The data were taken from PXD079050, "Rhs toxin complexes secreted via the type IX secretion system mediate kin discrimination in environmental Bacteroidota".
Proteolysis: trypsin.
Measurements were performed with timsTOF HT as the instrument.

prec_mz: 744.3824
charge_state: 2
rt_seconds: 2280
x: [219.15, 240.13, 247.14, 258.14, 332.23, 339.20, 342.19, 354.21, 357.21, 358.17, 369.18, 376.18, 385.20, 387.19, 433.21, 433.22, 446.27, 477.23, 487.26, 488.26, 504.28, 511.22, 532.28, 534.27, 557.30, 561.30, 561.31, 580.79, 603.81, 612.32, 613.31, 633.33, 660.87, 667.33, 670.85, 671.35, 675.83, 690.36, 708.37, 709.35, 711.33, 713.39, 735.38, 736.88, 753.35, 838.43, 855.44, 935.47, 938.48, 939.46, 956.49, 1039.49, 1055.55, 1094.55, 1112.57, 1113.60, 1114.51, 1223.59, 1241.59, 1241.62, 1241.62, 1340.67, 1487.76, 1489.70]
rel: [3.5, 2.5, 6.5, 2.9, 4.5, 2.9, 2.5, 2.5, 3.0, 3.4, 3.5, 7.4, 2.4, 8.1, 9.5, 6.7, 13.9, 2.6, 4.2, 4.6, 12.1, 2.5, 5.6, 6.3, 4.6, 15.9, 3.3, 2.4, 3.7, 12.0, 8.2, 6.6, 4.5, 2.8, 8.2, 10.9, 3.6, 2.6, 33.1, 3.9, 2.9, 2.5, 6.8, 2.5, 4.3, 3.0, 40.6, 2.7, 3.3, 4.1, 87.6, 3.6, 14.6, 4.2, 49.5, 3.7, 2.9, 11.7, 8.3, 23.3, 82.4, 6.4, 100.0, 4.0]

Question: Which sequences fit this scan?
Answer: FVEGVTFFDNKGK
Confidence: firm

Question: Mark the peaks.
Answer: 332.23 = y3, 446.27 = y4, 561.30 = y5, 708.37 = y6, 855.44 = y7, 956.49 = y8, 1055.55 = y9, 1112.57 = y10, 1241.62 = y11, 1340.67 = y12, 670.85 = y12++, 247.14 = b2, 376.18 = b3, 433.21 = b4, 532.28 = b5, 633.33 = b6, 690.36 = y6-H2O, 938.48 = y8-H2O, 939.46 = y8-NH3, 1223.59 = y11-H2O, 358.17 = b3-H2O, 219.15 = a2, 504.28 = a5, 735.38 = parent-H2O++, 1487.76 = parent, 387.19 = EGVT internal, 511.22 = TFFD internal, 671.35 = y12++ iso1

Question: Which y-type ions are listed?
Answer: y3, y4, y5, y6, y7, y8, y9, y10, y11 and y12.

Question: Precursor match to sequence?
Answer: The expected m/z is 744.3801, making the error +3.1 ppm.